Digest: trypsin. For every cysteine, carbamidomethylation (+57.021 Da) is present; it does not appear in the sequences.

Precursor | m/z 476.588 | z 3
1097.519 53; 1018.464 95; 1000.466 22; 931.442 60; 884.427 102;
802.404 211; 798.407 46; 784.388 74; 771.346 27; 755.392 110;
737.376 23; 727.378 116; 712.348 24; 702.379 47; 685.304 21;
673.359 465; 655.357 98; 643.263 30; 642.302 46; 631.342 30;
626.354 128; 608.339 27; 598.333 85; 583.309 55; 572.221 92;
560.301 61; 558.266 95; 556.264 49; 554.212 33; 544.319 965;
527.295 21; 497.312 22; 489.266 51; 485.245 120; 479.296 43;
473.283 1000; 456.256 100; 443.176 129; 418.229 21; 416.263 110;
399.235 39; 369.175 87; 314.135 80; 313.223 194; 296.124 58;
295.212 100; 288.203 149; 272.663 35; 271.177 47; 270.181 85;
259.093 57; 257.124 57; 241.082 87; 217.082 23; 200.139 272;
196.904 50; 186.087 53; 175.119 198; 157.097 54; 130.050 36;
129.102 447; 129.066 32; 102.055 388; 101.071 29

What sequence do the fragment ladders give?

At charge 3+, a precursor m/z of 476.588 gives a neutral mass of 1426.742 Da.

y series (read from the C-terminus; start 19.018, water plus a proton):
y1 175.119: +156.101 = R
y2 288.203: +113.084 = L/I
y3 416.263: +128.060 = Q
y4 473.283: +57.020 = G
y5 544.319: +71.036 = A
y6 673.359: +129.040 = E
y7 802.404: +129.045 = E
y8 931.442: +129.038 = E
Taking the last y ion from MH+ leaves 496.31 = an open gap

Reading the b ions from the N-terminus, with a proton (1.007) as the start:
b2 200.139: +199.132 = perhaps A + K (order unknown)
b3 313.223: +113.084 = L/I
b5 497.312: +184.089 = perhaps P + S (order unknown)
b6 626.354: +129.042 = E
b7 755.392: +129.038 = E
b8 884.427: +129.035 = E

That gives <gap 199.132>L<gap 184.089>EEEAGQLR; these steps do not settle the rest. Each L may be isoleucine.

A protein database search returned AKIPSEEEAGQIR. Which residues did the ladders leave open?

AK accounts for the 199.132 gap (calc. 199.132).
PS accounts for the 184.089 gap (calc. 184.085).
Calculated mass 1426.742 Da; observed 1426.742 Da.

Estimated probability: 0.98
Annotation: 101.071: Imm-Q, 102.055: Imm-E, 129.066: internal AG, 175.119: y1, 186.087: internal GQ, 200.139: b2, 217.082: internal SE, 241.082: internal EE-H2O, 257.124: internal AGQ, 259.093: internal EE, 271.177: y2-NH3, 272.663: y5^2, 288.203: y2, 295.212: b3-H2O, 296.124: internal PSE-H2O, 313.223: b3, 314.135: internal PSE, 399.235: y3-NH3, 416.263: y3, 443.176: internal PSEE, 456.256: y4-NH3, 473.283: y4, 479.296: b5-H2O, 497.312: b5, 527.295: y5-NH3, 544.319: y5, 558.266: y10^2, 572.221: internal PSEEE, 608.339: b6-H2O, 626.354: b6, 655.357: y6-H2O, 673.359: y6, 737.376: b7-H2O, 755.392: b7, 784.388: y7-H2O, 802.404: y7, 884.427: b8, 931.442: y8, 1000.466: y9-H2O, 1097.519: y10-H2O